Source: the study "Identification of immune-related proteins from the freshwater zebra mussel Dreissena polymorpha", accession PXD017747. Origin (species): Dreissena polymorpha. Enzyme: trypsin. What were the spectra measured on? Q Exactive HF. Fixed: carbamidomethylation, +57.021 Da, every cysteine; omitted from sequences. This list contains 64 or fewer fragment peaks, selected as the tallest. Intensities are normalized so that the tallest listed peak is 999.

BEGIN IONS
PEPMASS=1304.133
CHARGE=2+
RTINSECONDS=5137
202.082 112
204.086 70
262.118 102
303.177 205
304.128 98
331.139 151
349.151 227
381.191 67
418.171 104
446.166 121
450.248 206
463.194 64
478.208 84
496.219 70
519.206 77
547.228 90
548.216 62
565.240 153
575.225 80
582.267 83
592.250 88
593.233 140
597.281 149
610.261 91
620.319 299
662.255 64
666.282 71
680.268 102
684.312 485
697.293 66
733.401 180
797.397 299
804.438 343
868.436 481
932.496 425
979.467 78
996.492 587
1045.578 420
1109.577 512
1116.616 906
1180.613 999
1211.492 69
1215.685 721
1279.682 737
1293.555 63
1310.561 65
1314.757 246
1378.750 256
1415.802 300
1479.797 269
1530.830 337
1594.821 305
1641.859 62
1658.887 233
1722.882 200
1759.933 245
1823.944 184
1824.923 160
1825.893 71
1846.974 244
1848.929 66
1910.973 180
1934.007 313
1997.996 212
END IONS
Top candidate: NSFGGFSSTQDTVVALQALSM(+15.99)FGAR
Confidence in the match: high, 99%
Mods: oxidation on M21
Elemental formula: C113H175N31O38S
Calculated mass: 2606.2435 Da
Explained intensity: 90%
Bonds covered: 20 of 24
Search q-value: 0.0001
Organism: Dreissena polymorpha
Measured neutral mass: 2606.251 Da
Residues whose order the peaks leave open: N1-S2, G23-R25
What each peak is:
- b2, 202.082
- int(FGG), 262.118
- y3, 303.177
- b3-H2O, 331.139
- b3, 349.151
- b5-NH3, 446.166
- y4, 450.248
- b5, 463.194
- a6, 582.267
- b6-H2O, 592.250
- b6-NH3, 593.233
- y5, 597.281
- b6, 610.261
- y6-CH4SO, 620.319
- b7-NH3, 680.268
- y6, 684.312
- b7, 697.293
- y7-CH4SO, 733.401
- y7, 797.397
- y8-CH4SO, 804.438
- y8, 868.436
- y9-CH4SO, 932.496
- y9-NH3, 979.467
- y9, 996.492
- y10-CH4SO, 1045.578
- y10, 1109.577
- y11-CH4SO, 1116.616
- y11, 1180.613
- b12-H2O, 1211.492
- y12-CH4SO, 1215.685
- y12, 1279.682
- b13-H2O, 1310.561
- y13-CH4SO, 1314.757
- y13, 1378.750
- y14-CH4SO, 1415.802
- y14, 1479.797
- y15-CH4SO, 1530.830
- y15, 1594.821
- y16-CH4SO, 1658.887
- y16, 1722.882
- y17-CH4SO, 1759.933
- y17, 1823.944
- y18-CH4SO, 1846.974
- y18, 1910.973
- y19-CH4SO, 1934.007
- y19, 1997.996